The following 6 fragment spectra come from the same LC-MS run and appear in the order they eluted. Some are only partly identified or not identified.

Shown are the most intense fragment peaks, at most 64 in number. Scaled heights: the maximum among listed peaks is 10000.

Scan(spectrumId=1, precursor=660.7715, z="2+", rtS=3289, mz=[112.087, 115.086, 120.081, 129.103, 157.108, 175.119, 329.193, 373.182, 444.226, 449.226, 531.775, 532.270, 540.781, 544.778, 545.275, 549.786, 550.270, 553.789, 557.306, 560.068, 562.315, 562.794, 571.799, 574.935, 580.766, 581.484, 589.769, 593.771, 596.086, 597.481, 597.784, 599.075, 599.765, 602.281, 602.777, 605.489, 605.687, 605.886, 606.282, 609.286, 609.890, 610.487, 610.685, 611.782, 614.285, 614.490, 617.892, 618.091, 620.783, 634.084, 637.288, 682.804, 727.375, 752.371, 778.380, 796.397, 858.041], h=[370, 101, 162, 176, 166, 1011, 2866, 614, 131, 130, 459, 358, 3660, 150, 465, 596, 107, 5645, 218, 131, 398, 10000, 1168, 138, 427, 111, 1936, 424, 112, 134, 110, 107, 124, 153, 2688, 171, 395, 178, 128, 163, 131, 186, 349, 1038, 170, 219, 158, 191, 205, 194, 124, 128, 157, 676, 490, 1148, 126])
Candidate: RTDALTS(ph)S(ph)PGR
Match probability: 60%
Runners-up: RTDALT(ph)SS(ph)PGR - 30%
Localization is not certain.
Taxon: Homo sapiens
Fragment matches (best match):
immonium R-NH3: 112.087
y1-H2O+: 157.108
y1+: 175.119
y3+: 329.193
b3+: 373.182
b4+: 444.226
b5+: 557.306
precursor-H3PO4++: 611.782
b7-H3PO4+: 727.375

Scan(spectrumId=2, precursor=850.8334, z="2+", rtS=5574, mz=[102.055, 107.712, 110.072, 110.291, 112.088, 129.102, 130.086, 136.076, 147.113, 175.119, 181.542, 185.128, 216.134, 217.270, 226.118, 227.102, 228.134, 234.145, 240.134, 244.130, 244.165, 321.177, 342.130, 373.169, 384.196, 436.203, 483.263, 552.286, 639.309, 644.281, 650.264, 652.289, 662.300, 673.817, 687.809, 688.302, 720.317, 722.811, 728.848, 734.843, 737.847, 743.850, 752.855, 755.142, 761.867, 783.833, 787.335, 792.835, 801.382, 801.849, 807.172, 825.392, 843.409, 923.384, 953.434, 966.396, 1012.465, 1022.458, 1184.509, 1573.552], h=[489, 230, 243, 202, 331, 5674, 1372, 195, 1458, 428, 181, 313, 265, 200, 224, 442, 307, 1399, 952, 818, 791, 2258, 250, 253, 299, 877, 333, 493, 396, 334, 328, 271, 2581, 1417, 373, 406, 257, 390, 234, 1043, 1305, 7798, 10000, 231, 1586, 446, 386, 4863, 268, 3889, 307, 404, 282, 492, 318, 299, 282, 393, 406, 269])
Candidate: ASS(ph)RVS(ph)GSFPEDSSK
Match probability: 70%
Runners-up: ASS(ph)RVSGS(ph)FPEDSSK - 15%; AS(ph)SRVS(ph)GSFPEDSSK - 10%
Localization is not certain.
Taxon: Homo sapiens
Fragment matches (best match):
immonium E: 102.055
immonium R-NH3: 112.088
y1-H2O+: 129.102
y1-NH3+: 130.086
y1+: 147.113
y2-H2O+: 216.134
y2+: 234.145
y3+: 321.177
int(PED): 342.130
b4-H3PO4+: 384.196
y4+: 436.203
b5-H3PO4+: 483.263
y12-H3PO4++: 639.309
b6-H3PO4+: 650.264
y6+: 662.300
y12++: 688.302
y13-H3PO4++: 722.811
precursor-H3PO4++: 801.849

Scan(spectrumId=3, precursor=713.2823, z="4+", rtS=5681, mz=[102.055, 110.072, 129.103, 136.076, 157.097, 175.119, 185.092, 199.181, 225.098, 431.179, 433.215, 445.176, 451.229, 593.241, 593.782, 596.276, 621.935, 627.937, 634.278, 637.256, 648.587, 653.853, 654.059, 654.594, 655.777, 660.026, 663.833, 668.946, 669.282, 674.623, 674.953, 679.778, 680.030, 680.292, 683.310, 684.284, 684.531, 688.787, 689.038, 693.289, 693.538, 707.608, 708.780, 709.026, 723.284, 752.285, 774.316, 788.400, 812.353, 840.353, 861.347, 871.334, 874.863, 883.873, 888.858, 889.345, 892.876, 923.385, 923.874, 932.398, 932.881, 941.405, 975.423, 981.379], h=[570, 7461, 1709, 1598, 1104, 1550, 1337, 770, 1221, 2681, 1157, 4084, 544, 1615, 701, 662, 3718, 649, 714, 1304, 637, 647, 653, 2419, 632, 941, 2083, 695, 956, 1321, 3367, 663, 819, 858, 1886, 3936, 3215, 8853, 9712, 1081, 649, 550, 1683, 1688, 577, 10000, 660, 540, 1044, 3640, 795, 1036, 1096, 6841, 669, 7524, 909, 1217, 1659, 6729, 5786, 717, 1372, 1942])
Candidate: DRDYSDHPSGGSYRDS(ph)YESYGNSR
Match probability: 50%
Runners-up: DRDYSDHPSGGS(ph)YRDSYESYGNSR - 35%
Localization is not certain.
Fragment matches (best match):
immonium E: 102.055
immonium H: 110.072
immonium Y: 136.076
int(PS-CO): 157.097
y1+: 175.119
int(PS): 185.092
y4+: 433.215
b7++: 445.176
y5+: 596.276
b5+: 637.256
y17+++: 654.594
y6+: 683.310
precursor-H3PO4++++: 688.787
precursor-H3PO4++++ isotope: 689.038
precursor-H2O++++: 708.780
precursor-NH3++++: 709.026
b6+: 752.285
y7+: 812.353
y15-H3PO4++: 840.353
a7+: 861.347
b7-H2O+: 871.334
y16-H3PO4++: 883.873
b7+: 889.345
y17-H3PO4++: 932.398
y8+: 975.423
y17++: 981.379

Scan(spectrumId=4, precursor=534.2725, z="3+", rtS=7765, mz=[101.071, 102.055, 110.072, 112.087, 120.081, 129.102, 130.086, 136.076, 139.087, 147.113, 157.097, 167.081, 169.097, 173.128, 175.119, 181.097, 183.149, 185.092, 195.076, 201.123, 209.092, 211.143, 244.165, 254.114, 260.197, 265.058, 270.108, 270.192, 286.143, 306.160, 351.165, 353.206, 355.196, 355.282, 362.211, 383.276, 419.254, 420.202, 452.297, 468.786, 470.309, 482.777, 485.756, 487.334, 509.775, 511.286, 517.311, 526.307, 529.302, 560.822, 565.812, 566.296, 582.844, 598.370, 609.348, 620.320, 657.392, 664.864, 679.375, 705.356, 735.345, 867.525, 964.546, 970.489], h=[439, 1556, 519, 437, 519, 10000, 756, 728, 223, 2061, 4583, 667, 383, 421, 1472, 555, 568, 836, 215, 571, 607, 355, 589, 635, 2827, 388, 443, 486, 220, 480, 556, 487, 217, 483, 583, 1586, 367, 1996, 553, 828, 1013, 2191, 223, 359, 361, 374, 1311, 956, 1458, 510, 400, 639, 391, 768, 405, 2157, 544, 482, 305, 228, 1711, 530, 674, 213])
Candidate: GVEPSPS(ph)PIKPGDIK
Match probability: 95%
Runners-up: n/a
Taxon: Homo sapiens
Fragment matches:
immonium E: 102.055
a2+: 129.102
y1-NH3+: 130.086
b2-H2O+: 139.087
y1+: 147.113
b2+: 157.097
int(PS-H2O): 167.081
int(PI-CO): 183.149
int(PS): 185.092
int(PI): 211.143
y2+: 260.197
int(PS(ph)): 265.058
int(PGD): 270.108
b3+: 286.143
y9-H3PO4++: 468.786
y5-H2O+: 511.286
y10-H3PO4++: 517.311
y5+: 529.302
y11-H3PO4++: 560.822
y10++: 566.296
y12-H3PO4++: 609.348
y6+: 657.392
y8+: 867.525

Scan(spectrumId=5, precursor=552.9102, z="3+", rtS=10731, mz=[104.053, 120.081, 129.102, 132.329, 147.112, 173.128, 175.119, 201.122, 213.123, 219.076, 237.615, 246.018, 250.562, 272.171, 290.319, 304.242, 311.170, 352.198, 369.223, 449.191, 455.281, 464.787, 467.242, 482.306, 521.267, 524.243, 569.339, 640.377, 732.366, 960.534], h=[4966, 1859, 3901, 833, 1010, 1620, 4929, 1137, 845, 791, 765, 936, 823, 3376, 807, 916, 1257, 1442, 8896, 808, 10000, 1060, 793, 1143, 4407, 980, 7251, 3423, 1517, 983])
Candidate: SS(ph)SLQGMDMASLPPR
Match probability: 30%
Runners-up: S(ph)SSLQGMDMASLPPR - 30%; SSS(ph)LQGMDMASLPPR - 25%
Localization is not certain.
Taxon: Homo sapiens
Fragment matches (best match):
immonium M: 104.053
int(SL-CO): 173.128
y1+: 175.119
int(SL): 201.122
y2+: 272.171
y3-NH3+: 352.198
y3+: 369.223
y4+: 482.306
y5+: 569.339
y6+: 640.377

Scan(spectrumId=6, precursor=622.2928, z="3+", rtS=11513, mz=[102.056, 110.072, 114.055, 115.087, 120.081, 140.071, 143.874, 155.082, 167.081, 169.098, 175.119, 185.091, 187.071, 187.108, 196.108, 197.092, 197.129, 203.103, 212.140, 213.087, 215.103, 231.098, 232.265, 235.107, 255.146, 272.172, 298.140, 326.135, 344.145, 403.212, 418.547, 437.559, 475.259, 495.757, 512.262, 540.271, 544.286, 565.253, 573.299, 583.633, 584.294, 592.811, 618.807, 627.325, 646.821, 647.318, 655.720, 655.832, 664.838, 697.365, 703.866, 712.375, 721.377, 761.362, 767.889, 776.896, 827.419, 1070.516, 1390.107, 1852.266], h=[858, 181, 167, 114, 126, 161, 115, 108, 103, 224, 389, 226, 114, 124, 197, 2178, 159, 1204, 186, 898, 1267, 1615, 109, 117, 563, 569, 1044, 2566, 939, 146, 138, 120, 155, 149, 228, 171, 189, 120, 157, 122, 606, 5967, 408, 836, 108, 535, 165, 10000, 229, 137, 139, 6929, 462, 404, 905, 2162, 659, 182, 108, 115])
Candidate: (ac)-ATEIGS(ph)PPRFFHMPR
Match probability: 99%
Runners-up: n/a
Taxon: Homo sapiens
Fragment matches:
immonium E: 102.056
immonium H: 110.072
b1+: 114.055
immonium F: 120.081
y1+: 175.119
a2+: 187.108
b2-H2O+: 197.092
int(TE-CO): 203.103
int(TE-H2O): 213.087
b2+: 215.103
int(TE): 231.098
y2-NH3+: 255.146
y2+: 272.172
b3-H2O+: 326.135
b3+: 344.145
y3+: 403.212
y7++: 495.757
y4+: 540.271
y8++: 544.286
y9-NH3++: 584.294
y9++: 592.811
y10-H3PO4++: 627.325
y11-H3PO4++: 655.832
y12-H3PO4++: 712.375
y12++: 761.362
y13-H3PO4++: 776.896
y14-H3PO4++: 827.419

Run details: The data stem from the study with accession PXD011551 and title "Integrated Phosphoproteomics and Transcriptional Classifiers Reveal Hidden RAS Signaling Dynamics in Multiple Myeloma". Species: Homo sapiens. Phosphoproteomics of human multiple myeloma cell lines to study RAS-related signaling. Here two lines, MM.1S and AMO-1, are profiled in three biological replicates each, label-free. Experimental condition: health: multiple myeloma; strain: MM.1S; extract: phosphopeptide enrichment (Fe3+-IMAC). Protease: trypsin. How were the spectra acquired? On Q Exactive Plus, using HCD.